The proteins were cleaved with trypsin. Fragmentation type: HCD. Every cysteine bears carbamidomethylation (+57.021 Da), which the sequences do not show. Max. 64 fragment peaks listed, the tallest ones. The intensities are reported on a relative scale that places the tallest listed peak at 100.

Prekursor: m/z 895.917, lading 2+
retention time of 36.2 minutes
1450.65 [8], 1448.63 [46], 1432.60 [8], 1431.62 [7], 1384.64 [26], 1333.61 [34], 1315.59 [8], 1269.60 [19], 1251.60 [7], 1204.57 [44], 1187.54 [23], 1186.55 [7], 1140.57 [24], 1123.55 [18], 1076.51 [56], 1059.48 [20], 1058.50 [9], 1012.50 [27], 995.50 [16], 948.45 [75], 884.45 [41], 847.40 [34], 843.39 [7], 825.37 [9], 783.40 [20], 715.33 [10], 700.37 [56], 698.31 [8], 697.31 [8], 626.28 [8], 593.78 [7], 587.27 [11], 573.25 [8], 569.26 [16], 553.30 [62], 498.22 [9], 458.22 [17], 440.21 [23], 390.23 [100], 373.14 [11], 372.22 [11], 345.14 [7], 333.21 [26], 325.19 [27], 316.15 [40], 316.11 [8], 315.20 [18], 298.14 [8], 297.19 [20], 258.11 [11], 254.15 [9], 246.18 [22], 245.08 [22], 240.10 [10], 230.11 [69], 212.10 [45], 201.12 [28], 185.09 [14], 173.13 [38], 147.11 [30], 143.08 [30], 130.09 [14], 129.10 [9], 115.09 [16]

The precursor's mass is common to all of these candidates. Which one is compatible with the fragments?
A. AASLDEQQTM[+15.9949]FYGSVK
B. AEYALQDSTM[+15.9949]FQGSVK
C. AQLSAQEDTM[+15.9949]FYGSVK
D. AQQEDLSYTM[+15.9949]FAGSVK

AASLDEQQTM[+15.9949]FYGSVK, choice A.

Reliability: 0.99
Annotated peaks: 147.11 [y(1)+]; 246.18 [y(2)+]; 333.21 [y(3)+]; 390.23 [y(4)+]; 553.30 [y(5)+]; 700.37 [y(6)+]; 847.40 [y(7)+]; 948.45 [y(8)+]; 1076.51 [y(9)+]; 1204.57 [y(10)+]; 1333.61 [y(11)+]; 1448.63 [y(12)+]; 143.08 [b(2)+]; 230.11 [b(3)+]; 458.22 [b(5)+]; 587.27 [b(6)+]; 715.33 [b(7)+]; 843.39 [b(8)+]; 129.10 [y(1)-H2O+]; 130.09 [y(1)-NH3+]; 315.20 [y(3)-H2O+]; 372.22 [y(4)-H2O+]; 783.40 [y(7)-CH4SO+]; 884.45 [y(8)-CH4SO+]; 1058.50 [y(9)-H2O+]; 1059.48 [y(9)-NH3+]; 1140.57 [y(10)-CH4SO+]; 1186.55 [y(10)-H2O+]; 1187.54 [y(10)-NH3+]; 593.78 [y(10)-H2O++]; 1269.60 [y(11)-CH4SO+]; 1315.59 [y(11)-H2O+]; 1384.64 [y(12)-CH4SO+]; 1431.62 [y(12)-NH3+]; 212.10 [b(3)-H2O+]; 325.19 [b(4)-H2O+]; 440.21 [b(5)-H2O+]; 569.26 [b(6)-H2O+]; 697.31 [b(7)-H2O+]; 698.31 [b(7)-NH3+]; 825.37 [b(8)-H2O+]; 115.09 [a(2)+]; 173.13 [internal SL-CO]; 201.12 [internal SL]; 240.10 [internal EQ-H2O]; 245.08 [internal DE]; 258.11 [internal EQ]; 298.14 [internal SLD-H2O]; 316.15 [internal SLD]; 373.14 [internal DEQ]